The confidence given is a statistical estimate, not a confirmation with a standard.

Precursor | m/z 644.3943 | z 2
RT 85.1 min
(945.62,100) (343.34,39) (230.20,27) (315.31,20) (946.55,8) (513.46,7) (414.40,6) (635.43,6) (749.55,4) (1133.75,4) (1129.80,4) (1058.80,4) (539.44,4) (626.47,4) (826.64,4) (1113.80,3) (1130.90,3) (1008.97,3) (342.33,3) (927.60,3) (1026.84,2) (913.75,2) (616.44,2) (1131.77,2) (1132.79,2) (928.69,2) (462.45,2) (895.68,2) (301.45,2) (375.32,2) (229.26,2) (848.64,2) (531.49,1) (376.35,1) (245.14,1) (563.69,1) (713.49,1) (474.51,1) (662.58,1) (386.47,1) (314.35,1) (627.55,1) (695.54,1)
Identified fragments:
y3 +ISR: 375.32
y7: 749.55
y9 +PV: 945.62
b1 +[TMT6plex]-L: 343.34
b3 +PV: 539.44
b4 +S: 626.47
b6 +SL: 826.64
b7 +S: 913.75
b8 +I: 1026.84
b9 +S: 1113.80
y9-H2O: 927.60
b5-H2O: 695.54
b7-H2O: 895.68
a1: 315.31
precursor-H2O(2+): 635.43
b4 M+1: 627.55
y9 M+1: 946.55
Likeliest peptide: [TMT6plex]-LPVSSLSISR
Estimated confidence: firm
Modifications: a TMT 6/10/11-plex tag on the N-terminus | Theoretical neutral mass: 1286.7761 Da | Cleavages seen: 7 of 9 | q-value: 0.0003 | Organism: Mus musculus | Neutral mass: 1286.774 Da

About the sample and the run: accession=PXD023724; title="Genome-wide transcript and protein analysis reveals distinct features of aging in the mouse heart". Organism: Mus musculus. The sample: strain: Diversity Outbred; material: heart; mixed in run: 10 mice of ages 6, 12 and 18 months, both sexes. The enzyme used for digestion was trypsin. These are CID spectra acquired on Orbitrap Fusion. Low-resolution MS/MS; allow 0.5 m/z on fragment masses.